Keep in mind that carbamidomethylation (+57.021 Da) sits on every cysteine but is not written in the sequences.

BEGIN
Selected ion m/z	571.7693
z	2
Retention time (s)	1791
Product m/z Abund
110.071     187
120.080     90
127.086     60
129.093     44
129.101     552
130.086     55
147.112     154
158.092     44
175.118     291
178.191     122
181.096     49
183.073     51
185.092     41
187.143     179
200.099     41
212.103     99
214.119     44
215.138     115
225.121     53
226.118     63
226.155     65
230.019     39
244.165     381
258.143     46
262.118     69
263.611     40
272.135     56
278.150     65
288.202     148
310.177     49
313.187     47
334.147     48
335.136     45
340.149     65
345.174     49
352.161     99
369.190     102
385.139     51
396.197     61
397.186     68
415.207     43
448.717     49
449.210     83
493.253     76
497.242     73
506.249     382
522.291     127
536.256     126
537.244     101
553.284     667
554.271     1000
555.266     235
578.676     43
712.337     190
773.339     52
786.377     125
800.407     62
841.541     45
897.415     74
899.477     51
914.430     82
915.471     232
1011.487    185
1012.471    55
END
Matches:
* MPQEELHMK: 99%
Formula: C48H79N13O15S2
Theoretical neutral mass: 1141.5260 Da
Explained intensity: 26%
Bonds covered: 6 of 8
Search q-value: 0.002
Protein's organism: Homo sapiens
Order taken from the database: E4-L6
Peaks accounted for: y1-H2O at 129.101 | y8^2+ at 506.249 | imm(H) at 110.071 | y8 at 1011.487 | y1 at 147.112 | y6 at 786.377 | y7-NH3^2+ at 449.210 | y7 at 914.430 | y7-NH3 at 897.415 | y8-H2O^2+ at 497.242 | y2 at 278.150 | y1-NH3 at 130.086 | y7-H2O^2+ at 448.717 | y3 at 415.207

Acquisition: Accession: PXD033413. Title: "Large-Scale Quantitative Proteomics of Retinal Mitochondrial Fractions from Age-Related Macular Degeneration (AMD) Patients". The sample derives from Homo sapiens. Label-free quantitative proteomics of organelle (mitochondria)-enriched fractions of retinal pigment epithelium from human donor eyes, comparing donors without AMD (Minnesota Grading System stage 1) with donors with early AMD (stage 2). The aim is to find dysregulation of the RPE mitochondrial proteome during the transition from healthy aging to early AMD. The sample: material: retinal pigment epithelium, organelle-enriched fraction; clinical group: early AMD (Minnesota Grading System stage 2). Proteins were proteolysed with trypsin. Instrument for these spectra: Orbitrap Fusion Lumos.